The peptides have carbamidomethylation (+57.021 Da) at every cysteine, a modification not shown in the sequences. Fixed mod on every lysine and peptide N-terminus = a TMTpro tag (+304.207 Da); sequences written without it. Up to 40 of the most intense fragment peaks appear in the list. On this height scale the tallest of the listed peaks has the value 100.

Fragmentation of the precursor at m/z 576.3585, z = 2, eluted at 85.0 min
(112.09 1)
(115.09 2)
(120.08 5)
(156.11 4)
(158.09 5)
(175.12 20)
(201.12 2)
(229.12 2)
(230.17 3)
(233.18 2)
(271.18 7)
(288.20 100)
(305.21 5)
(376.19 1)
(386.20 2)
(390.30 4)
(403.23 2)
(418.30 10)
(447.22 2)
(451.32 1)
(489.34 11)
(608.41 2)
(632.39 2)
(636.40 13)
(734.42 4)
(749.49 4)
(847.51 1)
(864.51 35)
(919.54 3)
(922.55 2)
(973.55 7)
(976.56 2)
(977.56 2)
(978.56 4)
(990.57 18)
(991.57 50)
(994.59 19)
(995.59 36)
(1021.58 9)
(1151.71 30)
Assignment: LAFLDLR (uncertain, 50%); LAFIDLR (uncertain, 50%)
Explained peaks under the best match:
(112.09 1) <imm. R-NH3>
(115.09 2) <n/a>
(120.08 5) <imm. F>
(156.11 4) <n/a>
(158.09 5) <y1-NH3>
(175.12 20) <y1>
(201.12 2) <int. LD-CO>
(229.12 2) <int. LD>
(230.17 3) <n/a>
(233.18 2) <n/a>
(271.18 7) <y2-NH3>
(288.20 100) <y2>
(305.21 5) <whole tag>
(376.19 1) <int. FLD>
(386.20 2) <y3-NH3>
(390.30 4) <a1>
(403.23 2) <y3>
(418.30 10) <b1>
(447.22 2) <int. AFLD>
(451.32 1) <n/a>
(489.34 11) <b2>
(608.41 2) <a3>
(632.39 2) <n/a>
(636.40 13) <b3>
(734.42 4) <y6>
(749.49 4) <b4>
(847.51 1) <n/a>
(864.51 35) <b5>
(919.54 3) <n/a>
(922.55 2) <n/a>
(973.55 7) <n/a>
(976.56 2) <n/a>
(977.56 2) <n/a>
(978.56 4) <n/a>
(990.57 18) <n/a>
(991.57 50) <n/a>
(994.59 19) <n/a>
(995.59 36) <n/a>
(1021.58 9) <n/a>
(1151.71 30) <precursor>

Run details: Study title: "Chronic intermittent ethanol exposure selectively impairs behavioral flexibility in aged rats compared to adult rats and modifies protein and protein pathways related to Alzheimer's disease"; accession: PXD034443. Organism(s): Rattus norvegicus. Experimental condition: material: hippocampus; time: aged (70 weeks old at start); tmt mix: ethanol gavage and water gavage rats; fraction: 18. The peptides come from proteins digested with trypsin. The mass spectrometer was Q Exactive HF.